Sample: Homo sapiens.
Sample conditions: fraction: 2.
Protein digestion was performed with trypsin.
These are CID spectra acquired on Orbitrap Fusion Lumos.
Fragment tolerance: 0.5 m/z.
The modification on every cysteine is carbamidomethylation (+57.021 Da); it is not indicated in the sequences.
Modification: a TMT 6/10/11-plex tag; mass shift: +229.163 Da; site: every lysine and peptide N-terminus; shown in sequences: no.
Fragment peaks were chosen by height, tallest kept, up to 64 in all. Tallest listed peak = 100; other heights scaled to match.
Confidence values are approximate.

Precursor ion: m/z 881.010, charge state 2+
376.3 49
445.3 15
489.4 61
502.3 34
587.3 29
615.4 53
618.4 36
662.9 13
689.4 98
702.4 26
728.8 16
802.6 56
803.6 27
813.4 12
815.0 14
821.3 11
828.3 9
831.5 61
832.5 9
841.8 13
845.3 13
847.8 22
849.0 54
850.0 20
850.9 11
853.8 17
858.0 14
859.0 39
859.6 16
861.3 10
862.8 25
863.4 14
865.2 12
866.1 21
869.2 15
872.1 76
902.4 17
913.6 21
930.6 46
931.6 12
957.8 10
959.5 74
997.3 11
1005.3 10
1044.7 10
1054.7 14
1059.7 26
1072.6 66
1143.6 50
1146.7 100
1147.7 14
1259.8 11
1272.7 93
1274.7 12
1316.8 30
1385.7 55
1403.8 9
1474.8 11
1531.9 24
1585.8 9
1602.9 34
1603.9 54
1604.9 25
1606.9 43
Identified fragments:
376.3 y1
489.4 y2
618.4 y3
689.4 y4
802.6 y5
930.6 y6
1059.7 y7
1146.7 y8
1259.8 y9
1316.8 y10
1474.8 y12
445.3 b3
502.3 b4
615.4 b5
702.4 b6
831.5 b7
959.5 b8
1072.6 b9
1143.6 b10
1272.7 b11
1385.7 b12
913.6 y6-17
813.4 b7-18
1054.7 b9-18
587.3 a5
872.1 prec-18^2+
803.6 y5 13C
832.5 b7 13C
931.6 y6 13C
1147.7 y8 13C
Shortlist:
1) GGTGISEQIAELK | 0.99
Share of listed intensity explained: 66%; Bonds covered: 11 of 12; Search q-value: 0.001; Protein: Probable ATP-dependent RNA helicase DDX46 (DDX46, Q7L014); Residues: 481-493; Precursor neutral mass: 1760.005 Da; Specificity: one end was not made by the enzyme